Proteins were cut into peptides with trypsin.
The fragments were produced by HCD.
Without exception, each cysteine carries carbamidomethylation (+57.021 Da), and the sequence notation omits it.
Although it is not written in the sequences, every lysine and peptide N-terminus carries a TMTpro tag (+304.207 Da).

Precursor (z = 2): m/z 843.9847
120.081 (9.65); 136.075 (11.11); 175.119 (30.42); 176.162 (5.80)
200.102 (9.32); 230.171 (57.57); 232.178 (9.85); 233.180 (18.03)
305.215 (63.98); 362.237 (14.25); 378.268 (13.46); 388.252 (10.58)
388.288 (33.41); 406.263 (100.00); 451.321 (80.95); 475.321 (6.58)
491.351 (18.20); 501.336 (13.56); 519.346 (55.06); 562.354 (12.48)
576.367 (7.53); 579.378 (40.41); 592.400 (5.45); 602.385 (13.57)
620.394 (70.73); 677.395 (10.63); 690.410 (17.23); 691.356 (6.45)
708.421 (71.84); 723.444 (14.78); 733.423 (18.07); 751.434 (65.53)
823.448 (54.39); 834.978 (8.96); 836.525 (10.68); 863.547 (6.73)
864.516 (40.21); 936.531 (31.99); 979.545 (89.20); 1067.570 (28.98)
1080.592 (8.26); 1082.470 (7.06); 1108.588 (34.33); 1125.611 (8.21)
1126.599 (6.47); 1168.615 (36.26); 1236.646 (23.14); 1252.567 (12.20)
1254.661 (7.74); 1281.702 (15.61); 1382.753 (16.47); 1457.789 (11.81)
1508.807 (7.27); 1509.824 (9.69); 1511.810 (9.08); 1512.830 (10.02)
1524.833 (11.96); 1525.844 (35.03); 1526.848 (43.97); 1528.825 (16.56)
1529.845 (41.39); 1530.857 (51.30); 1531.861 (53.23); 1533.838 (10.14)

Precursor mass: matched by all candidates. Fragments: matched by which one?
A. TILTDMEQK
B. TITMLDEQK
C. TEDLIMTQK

B, i.e. TITMLDEQK.

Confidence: 0.99
Interpreted peaks:
ion	m/z
b1	406.263
b6	979.545
y1	451.321
y3	708.421
b3	620.394
b4	751.434
intact tag	305.215
b2	519.346
y4	823.448
y2	579.378
b5	864.516
y7	1168.615
b7	1108.588
y5	936.531
y6	1067.570
b8	1236.646
a2	491.351
b4-H2O	733.423
y3-H2O	690.410
y8	1281.702
a4	723.444
b3-H2O	602.385
b2-H2O	501.336
a1	378.268
y2-NH3	562.354
a5	836.525
p-H2O^2	834.978
a7	1080.592
a3	592.400